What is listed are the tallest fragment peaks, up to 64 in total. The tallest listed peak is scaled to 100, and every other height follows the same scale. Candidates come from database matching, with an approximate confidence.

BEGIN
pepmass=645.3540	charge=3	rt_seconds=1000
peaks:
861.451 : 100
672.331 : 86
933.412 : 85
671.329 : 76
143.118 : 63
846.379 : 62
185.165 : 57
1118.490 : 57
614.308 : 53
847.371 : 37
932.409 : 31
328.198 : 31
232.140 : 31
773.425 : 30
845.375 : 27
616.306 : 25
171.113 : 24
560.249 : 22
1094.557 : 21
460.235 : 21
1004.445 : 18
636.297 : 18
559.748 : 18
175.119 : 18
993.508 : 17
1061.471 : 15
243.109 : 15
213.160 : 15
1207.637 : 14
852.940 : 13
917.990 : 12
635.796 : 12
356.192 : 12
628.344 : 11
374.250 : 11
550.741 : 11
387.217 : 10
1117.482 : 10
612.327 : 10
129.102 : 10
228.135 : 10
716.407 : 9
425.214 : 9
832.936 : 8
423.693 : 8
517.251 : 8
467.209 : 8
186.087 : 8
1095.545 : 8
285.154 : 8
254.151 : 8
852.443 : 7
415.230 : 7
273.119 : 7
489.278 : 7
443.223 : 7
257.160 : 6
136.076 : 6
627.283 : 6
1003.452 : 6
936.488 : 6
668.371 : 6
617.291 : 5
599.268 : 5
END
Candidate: VIGSNQKLTGYGGGLDAKR (99%)
Formula: C83H140N26O27
Calculated mass: 1933.0381 Da
Mass error: +1.1 ppm
Explained intensity: 30%
Backbone bonds with an ion: 13 of 18
Protein match: Methylated-DNA--protein-cysteine methyltransferase (Amuc_1567, B2ULK1)
Species: Akkermansia muciniphila
Measured neutral mass: 1933.040 Da
Fragment annotation: 136.076 (immonium Y); 175.119 (y1); 185.165 (a2); 213.160 (b2); 228.135 (int. GGL); 285.154 (int. GGGL); 374.250 (y3); 387.217 (y8²⁺); 460.235 (y9-NH3²⁺); 489.278 (y4); 612.327 (y18³⁺); 668.371 (y13²⁺); 716.407 (y7); 773.425 (y8); 832.936 (y16²⁺); 852.443 (y17-H2O²⁺); 852.940 (y17-NH3²⁺); 861.451 (y17²⁺); 917.990 (y18²⁺); 936.488 (y9); 993.508 (y10); 1094.557 (y11); 1207.637 (y12)

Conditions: Taxon: Akkermansia muciniphila ATCC BAA-835. Conditions of this sample: strain: MucT (ATCC BAA-835); material: cells; medium: basal medium; treatment: vehicle control; time: 21 h. The digestion used trypsin. How were the spectra acquired? On Orbitrap Exploris 480, using HCD.